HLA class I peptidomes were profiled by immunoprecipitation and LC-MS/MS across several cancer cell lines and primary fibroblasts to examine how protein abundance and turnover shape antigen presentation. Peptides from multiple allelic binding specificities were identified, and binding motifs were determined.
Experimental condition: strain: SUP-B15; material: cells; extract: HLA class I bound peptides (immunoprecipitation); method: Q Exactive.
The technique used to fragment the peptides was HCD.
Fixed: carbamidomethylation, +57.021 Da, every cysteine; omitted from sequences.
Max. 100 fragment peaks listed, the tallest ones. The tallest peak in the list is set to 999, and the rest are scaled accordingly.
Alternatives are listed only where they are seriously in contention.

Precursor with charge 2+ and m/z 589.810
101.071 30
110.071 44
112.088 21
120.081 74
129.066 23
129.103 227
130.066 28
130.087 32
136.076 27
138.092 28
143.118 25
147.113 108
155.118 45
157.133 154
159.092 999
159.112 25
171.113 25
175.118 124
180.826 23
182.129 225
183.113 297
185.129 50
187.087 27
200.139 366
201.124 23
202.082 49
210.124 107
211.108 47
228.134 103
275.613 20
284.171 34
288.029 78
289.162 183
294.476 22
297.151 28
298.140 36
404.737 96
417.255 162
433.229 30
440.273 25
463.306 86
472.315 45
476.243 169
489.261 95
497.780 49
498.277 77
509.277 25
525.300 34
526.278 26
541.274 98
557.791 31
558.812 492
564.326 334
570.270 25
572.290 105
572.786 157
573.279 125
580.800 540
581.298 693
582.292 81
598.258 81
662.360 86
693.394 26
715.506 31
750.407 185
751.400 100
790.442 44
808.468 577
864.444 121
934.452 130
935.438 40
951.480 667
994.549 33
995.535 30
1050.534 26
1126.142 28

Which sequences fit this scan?
1. QVSNWFKNR: 0.99

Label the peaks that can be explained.
101.07 → a1
112.09 → imm R-17
120.08 → imm F
159.09 → imm W
175.12 → y1
200.14 → a2
202.08 → internal SN
210.12 → b2-18
211.11 → b2-17
228.13 → b2
289.16 → y2
297.15 → b3-18
298.14 → b3-17
417.26 → y3
476.24 → y7(2+)
564.33 → y4
580.80 → precursor-18(2+)
581.30 → precursor-17(2+)
598.26 → b5-17
750.41 → y5
864.44 → y6
934.45 → y7-17
951.48 → y7
1050.53 → y8

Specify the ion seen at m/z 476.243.
The peak at m/z 476.243 is y7(2+): the last 7 residues (SNWFKNR), charge 2+.

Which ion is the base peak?
At m/z 159.092 the ion is imm W, which denotes the immonium ion of tryptophan.

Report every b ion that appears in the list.
b2.